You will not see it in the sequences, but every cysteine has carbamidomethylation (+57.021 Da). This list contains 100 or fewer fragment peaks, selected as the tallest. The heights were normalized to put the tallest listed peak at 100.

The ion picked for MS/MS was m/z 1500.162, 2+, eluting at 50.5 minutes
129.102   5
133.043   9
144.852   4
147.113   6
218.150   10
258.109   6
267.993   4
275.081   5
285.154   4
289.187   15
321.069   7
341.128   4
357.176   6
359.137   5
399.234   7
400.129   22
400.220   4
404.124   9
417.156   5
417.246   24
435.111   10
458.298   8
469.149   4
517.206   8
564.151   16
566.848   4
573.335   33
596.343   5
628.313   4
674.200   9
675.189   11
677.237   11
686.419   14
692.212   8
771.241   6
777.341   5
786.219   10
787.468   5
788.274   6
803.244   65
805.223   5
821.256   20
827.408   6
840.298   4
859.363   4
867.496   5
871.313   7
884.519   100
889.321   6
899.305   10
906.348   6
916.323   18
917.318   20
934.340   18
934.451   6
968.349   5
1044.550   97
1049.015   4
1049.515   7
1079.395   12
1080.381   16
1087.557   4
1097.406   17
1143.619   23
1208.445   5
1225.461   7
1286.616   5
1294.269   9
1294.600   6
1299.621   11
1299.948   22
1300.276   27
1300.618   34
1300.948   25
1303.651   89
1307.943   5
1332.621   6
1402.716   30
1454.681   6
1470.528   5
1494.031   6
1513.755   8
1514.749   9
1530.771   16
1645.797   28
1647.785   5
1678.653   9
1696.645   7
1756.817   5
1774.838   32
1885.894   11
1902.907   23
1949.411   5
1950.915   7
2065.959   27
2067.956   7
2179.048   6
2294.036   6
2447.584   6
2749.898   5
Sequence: EQCCNELYQEDQVCVCPTLK(+27.99)QAAK 90%
Modified residues: formylation on K20
Chemical formula: C122H195N35O45S4
Intensity explained: 74%
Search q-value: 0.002
Observed mass: 2998.309 Da
Fragment ions: 129.102 y1-18; 133.043 immonium C(cam); 147.113 y1; 218.150 y2; 258.109 b2; 275.081 int CN; 285.154 int K(+27.99)Q; 289.187 y3; 321.069 int CC; 341.128 int CPT-18; 357.176 int NEL; 359.137 int CPT; 399.234 y4-18; 400.129 b3-18; 400.220 y4-17; 404.124 int CNE; 417.246 y4; 435.111 int CCN; 517.206 int CNEL; 564.151 int CCNE; 573.335 y5; 596.343 int PTLK(+27.99)Q; 674.200 b5-18; 675.189 b5-17; 686.419 y6; 692.212 b5; 787.468 y7; 803.244 b6-18; 821.256 b6; 867.496 y8-17; 884.519 y8; 906.348 a7; 916.323 b7-18; 917.318 b7-17; 934.340 b7; 1044.550 y9; 1079.395 b8-18; 1080.381 b8-17; 1097.406 b8; 1143.619 y10; 1208.445 b9-17; 1225.461 b9; 1286.616 y11-17; 1303.651 y11; 1402.716 y12; 1513.755 y13-17; 1514.749 y13-17 iso1; 1530.771 y13; 1645.797 y14; 1678.653 b13-18; 1696.645 b13; 1774.838 y15; 1885.894 y16-17; 1902.907 y16; 2065.959 y17; 2179.048 y18

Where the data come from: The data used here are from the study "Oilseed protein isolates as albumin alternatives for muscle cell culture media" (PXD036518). Experimental condition: organism: Brassica napus; material: rapeseed protein isolate; extract: alkaline extraction, acid precipitation, soluble at pH 7.2, ultrafiltration 3 kDa. Proteolysis was carried out with trypsin. Instrument used: Orbitrap Exploris 480. Fragmentation used: HCD.